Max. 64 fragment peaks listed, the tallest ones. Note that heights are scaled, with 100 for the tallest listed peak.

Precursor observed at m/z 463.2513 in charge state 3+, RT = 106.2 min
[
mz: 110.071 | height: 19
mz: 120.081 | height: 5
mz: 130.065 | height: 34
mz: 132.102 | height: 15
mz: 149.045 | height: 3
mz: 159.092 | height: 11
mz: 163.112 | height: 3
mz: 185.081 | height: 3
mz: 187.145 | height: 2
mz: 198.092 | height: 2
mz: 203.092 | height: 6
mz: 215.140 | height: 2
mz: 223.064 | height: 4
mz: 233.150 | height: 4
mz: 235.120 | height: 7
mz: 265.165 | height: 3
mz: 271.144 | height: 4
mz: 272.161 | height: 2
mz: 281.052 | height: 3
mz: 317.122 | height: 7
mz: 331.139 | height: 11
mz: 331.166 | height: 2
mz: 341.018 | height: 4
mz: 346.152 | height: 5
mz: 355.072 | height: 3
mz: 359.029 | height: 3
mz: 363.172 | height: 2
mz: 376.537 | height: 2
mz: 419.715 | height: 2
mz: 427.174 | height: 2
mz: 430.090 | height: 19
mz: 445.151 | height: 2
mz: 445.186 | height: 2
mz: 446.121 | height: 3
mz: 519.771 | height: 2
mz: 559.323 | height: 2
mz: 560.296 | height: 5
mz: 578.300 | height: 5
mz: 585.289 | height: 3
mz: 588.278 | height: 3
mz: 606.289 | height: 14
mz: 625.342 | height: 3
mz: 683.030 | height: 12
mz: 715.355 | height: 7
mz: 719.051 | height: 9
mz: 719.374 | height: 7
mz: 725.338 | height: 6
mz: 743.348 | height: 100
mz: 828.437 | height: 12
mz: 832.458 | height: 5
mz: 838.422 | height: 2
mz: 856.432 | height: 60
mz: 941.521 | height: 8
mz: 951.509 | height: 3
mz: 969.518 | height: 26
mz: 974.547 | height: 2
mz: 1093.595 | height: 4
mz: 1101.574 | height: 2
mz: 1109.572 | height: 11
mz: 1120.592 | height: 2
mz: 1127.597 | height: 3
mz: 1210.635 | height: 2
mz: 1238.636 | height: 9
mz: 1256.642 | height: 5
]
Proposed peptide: HPELEHIIWTL
Confidence: near certain, 99%
Formula: C66H98N16O17 | Calculated mass: 1386.7296 Da | Precursor error: +1.8 ppm | Share of listed intensity explained: 62% | Residues whose order the peaks leave open: H1-P2, E3-E5
Assigned peaks: 110.071 is imm(H) | 132.102 is y1 | 159.092 is imm(W) | 215.140 is y2-H2O | 233.150 is y2 | 235.120 is b2 | 346.152 is b3-H2O | 363.172 is b6-H2O++ | 419.715 is b7-H2O++ | 578.300 is b9++ | 588.278 is b5-H2O | 606.289 is b5 | 715.355 is a6 | 719.374 is int. PELEHI | 725.338 is b6-H2O | 743.348 is b6 | 828.437 is a7 | 838.422 is b7-H2O | 856.432 is b7 | 941.521 is a8 | 951.509 is b8-H2O | 969.518 is b8 | 1238.636 is b10-H2O | 1256.642 is b10

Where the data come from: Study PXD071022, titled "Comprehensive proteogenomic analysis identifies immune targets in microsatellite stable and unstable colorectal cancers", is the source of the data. The sample was taken from Homo sapiens. Conditions of this sample: material: primary tumor tissue (large intestine); clinical group: colorectal adenocarcinoma; extract: HLA class I peptides (W6/32 immunoprecipitation). Proteolytic digestion was not part of the sample preparation. Instrument | Orbitrap Ascend.